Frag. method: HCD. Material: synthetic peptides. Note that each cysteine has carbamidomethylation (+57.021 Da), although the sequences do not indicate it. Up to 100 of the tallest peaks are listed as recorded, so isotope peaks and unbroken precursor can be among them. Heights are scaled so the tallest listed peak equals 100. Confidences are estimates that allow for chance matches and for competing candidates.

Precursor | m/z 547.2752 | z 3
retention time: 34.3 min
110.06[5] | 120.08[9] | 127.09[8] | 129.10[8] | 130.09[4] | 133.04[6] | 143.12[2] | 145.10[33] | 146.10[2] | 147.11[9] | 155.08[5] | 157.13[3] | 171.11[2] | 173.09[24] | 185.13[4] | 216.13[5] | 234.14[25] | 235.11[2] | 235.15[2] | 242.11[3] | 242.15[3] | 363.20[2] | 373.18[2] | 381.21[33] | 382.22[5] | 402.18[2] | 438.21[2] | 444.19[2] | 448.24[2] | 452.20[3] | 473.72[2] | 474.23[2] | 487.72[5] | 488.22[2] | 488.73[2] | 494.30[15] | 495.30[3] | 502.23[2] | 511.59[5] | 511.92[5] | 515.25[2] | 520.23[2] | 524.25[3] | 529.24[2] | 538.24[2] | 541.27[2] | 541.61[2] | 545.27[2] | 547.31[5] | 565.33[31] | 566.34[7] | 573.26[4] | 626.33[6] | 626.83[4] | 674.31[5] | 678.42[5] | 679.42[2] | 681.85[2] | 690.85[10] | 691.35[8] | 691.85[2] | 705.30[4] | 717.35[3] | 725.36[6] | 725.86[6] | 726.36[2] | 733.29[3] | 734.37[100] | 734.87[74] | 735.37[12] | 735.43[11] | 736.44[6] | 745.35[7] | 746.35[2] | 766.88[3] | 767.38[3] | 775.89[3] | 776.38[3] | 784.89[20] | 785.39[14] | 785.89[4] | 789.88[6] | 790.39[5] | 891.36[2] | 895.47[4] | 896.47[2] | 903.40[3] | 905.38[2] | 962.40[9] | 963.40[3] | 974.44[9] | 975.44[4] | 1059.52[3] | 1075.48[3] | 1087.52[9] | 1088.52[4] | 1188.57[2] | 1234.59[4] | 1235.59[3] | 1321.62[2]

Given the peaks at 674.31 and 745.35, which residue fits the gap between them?
Spacing 71.04 -> alanine (A), residue mass 71.04.

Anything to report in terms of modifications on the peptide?
No, nothing to report.

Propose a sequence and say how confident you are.
ATSEREACGLAIFSK
Match confidence: 99%

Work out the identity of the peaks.
734.37 is y13(2+), 734.87 is y13(2+) 13C, 381.21 is y3, 145.10 is a2, 565.33 is y5, 234.14 is y2, 173.09 is b2, 784.89 is y14(2+), 494.30 is y4, 785.39 is y14(2+) 13C, 735.37 is y13(2+) 13C2, 690.85 is y12(2+), 147.11 is y1, 962.40 is b9, 120.08 is imm(F), 129.10 is y1-18, 691.35 is y12(2+) 13C, 566.34 is y5 13C, 745.35 is b7, 725.86 is y13-17(2+), 626.33 is y11(2+), 725.36 is y13-18(2+), 133.04 is imm(C(cam)), 678.42 is y6, 382.22 is y3 13C, 216.13 is y2-18, 155.08 is b2-18, 674.31 is b6, 895.47 is y8, 785.89 is y14(2+) 13C2, 626.83 is y11(2+) 13C, 185.13 is int(LA), 130.09 is y1-17, 963.40 is b9 13C, 495.30 is y4 13C, 157.13 is int(LA-28), 776.38 is y14-17(2+), 775.89 is y14-18(2+), 242.15 is int(GLA), 242.11 is b3-18, 1075.48 is b10, 538.24 is b10(2+), 171.11 is int(GL), 143.12 is int(GL-28), 373.18 is int(SER), 363.20 is y3-18, 529.24 is b10-18(2+), 502.23 is int(SERE), 726.36 is y13-17(2+) 13C, 448.24 is y8(2+), 541.27 is p-18(3+), 545.27 is b5, 896.47 is y8 13C, 905.38 is b8, 474.23 is int(TSER), 235.15 is y2 13C, 235.11 is int(FS), 146.10 is a2 13C, 691.85 is y12(2+) 13C2, 679.42 is y6 13C, 402.18 is int(ACGL), 681.85 is y12-18(2+), 541.61 is p-18(3+) 13C, 746.35 is b7 13C, 444.19 is b8-18(2+)